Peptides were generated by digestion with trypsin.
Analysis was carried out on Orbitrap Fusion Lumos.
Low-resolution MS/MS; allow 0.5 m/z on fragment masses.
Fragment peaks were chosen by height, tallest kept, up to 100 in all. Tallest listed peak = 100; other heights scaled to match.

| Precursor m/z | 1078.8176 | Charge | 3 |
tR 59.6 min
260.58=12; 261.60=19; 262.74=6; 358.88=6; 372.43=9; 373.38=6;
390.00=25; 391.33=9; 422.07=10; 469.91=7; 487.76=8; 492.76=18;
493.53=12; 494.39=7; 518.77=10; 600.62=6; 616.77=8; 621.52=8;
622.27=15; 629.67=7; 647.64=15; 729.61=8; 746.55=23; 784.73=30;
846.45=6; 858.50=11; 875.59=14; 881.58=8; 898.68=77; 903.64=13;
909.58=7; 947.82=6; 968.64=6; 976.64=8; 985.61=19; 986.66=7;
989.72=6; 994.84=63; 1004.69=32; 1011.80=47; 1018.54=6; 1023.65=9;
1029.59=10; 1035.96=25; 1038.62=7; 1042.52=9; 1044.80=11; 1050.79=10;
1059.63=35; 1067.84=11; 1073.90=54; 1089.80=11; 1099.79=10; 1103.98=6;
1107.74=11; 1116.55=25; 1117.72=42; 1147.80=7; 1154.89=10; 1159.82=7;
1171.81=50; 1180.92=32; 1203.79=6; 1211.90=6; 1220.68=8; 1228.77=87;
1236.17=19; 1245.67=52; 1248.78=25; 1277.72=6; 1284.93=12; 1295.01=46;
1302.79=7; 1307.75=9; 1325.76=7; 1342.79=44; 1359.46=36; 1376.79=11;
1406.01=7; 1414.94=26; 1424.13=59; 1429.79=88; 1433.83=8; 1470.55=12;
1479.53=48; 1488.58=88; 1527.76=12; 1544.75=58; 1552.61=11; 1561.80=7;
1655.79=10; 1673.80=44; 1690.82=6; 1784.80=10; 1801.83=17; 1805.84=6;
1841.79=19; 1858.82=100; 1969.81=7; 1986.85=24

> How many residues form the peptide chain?
Length: 27 residues.

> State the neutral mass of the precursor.
Multiplying (m/z − 1.00728) by 3 gives a neutral mass of 3233.431 Da.

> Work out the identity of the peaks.
y5 (621.52), y6 +Y (784.73), y7 +N (898.68), y8 +I (1011.80), y9 +C[+57.0215] (1171.81), y10 +G (1228.77), y11 +N (1342.79), y12 +S (1429.79), y13 +D (1544.75), y14 +E (1673.80), y15 +Q (1801.83), y16 +G (1858.82), y17 +K (1986.85), y18 2+ +M (1059.63), y20 2+ +EL (1180.92), y22 2+ +VE (1295.01), y23 2+ +E (1359.46), y24 2+ +E (1424.13), y25 2+ +E (1488.58), y26 2+ +K (1552.61), b5 (647.64), b6 +V (746.55), b7 +E (875.59), b8 +E (1004.69), b9 +L (1117.72), b10 +M (1248.78), b11 +K (1376.79), b12 +G (1433.83), b13 +Q (1561.80), b14 +E (1690.82), b15 +D (1805.84), b15 2+ (903.64), b22 2+ (1307.75), y7-NH3 (881.58), y11-NH3 (1325.76), y18-H2O 2+ (1050.79), y24-H2O 2+ (1414.94), y25-H2O 2+ (1479.53), b3-NH3 (372.43), b6-NH3 (729.61), b7-NH3 (858.50), b9-H2O (1099.79), b18-H2O 2+ (1023.65), a8 (976.64), a9 (1089.80), a10 (1220.68)

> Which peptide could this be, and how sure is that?
MKEEEVEELMKGQEDSNGC[+57.0215]INYEAFVR
Chance of being right: 0.99

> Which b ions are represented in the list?
b5, b6, b7, b8, b9, b10, b11, b12, b13, b14, b15 and b22.

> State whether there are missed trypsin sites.
Missed sites: 2, after K2 and K11.

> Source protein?
Calglandulin (MYL1, A0A6J0SRC1), residues 158 to 184.

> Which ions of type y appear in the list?
y5, y6, y7, y8, y9, y10, y11, y12, y13, y14, y15, y16, y17, y18, y20, y22, y23, y24, y25 and y26.